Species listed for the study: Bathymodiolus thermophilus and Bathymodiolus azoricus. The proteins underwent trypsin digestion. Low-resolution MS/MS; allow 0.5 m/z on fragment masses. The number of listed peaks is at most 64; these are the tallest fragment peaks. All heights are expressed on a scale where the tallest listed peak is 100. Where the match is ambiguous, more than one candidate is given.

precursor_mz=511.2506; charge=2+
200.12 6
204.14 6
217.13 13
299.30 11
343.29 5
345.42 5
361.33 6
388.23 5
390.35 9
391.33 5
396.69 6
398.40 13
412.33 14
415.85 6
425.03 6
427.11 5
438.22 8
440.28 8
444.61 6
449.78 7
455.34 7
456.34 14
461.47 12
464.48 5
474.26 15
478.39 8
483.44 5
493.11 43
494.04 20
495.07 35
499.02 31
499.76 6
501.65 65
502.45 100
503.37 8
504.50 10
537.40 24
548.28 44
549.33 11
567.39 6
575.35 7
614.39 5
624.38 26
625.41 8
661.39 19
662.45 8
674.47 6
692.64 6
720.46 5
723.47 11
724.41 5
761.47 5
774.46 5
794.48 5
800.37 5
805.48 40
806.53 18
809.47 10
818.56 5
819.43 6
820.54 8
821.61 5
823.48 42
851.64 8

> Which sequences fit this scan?
TDGSISAWGK [99%]

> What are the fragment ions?
204.14 = y2, 217.13 = b2, 343.29 = b4-H2O, 361.33 = b4, 390.35 = y3, 456.34 = b5-H2O, 474.26 = b5, 502.45 = precursor-H2O²⁺, 548.28 = y5, 549.33 = y5 M+1, 614.39 = b7-H2O, 661.39 = y6, 662.45 = y6 M+1, 800.37 = b8-H2O, 805.48 = y8, 806.53 = y8 M+1, 818.56 = b8